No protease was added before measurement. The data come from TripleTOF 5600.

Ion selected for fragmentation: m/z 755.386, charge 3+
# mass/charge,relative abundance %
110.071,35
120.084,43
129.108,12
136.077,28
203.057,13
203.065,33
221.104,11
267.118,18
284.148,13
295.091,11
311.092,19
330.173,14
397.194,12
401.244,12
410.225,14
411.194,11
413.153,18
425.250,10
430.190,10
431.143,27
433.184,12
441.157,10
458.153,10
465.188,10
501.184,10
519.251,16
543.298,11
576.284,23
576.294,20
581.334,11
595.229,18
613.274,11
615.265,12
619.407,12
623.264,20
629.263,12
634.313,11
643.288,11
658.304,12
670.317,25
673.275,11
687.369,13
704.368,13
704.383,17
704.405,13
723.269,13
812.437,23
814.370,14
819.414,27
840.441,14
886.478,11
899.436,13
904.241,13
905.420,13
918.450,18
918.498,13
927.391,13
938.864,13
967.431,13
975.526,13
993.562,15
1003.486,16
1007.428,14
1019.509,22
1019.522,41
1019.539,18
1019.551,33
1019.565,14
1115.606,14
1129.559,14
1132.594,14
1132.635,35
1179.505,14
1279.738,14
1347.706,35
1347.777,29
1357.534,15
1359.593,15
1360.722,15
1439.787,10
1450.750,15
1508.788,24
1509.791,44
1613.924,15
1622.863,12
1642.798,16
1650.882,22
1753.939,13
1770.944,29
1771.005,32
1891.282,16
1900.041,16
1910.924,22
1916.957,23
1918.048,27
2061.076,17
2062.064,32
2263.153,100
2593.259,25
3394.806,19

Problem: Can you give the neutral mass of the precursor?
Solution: Take the m/z, subtract 1.00728, multiply what remains by 3, and you get 2263.136 Da.

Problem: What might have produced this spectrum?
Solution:
- SDGSFFLYSKLTVDKSRWQ (99%)

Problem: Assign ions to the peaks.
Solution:
576.284  y4
704.383  y5
819.414  y6
918.498  y7
1019.522  y8
1132.594  y9
1347.706  y11
812.437  y13++
1770.944  y14
1918.048  y15
2062.064  y17
203.065  b2
687.369  y5-NH3
1115.606  y9-NH3
1753.939  y14-NH3
1900.041  y15-H2O
623.264  b6-H2O
136.077  immonium Y

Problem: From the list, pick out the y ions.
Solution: y4, y5, y6, y7, y8, y9, y11, y13, y14, y15 and y17.

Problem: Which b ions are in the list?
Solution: b2.

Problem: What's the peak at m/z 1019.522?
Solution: m/z 1019.522 represents y8, namely the last 8 residues (TVDKSRWQ), charge 1+.

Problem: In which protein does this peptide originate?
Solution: Immunoglobulin gamma-1 heavy chain (P0DOX5), residues 402 to 420 (not unique: other genes encoding it, 3).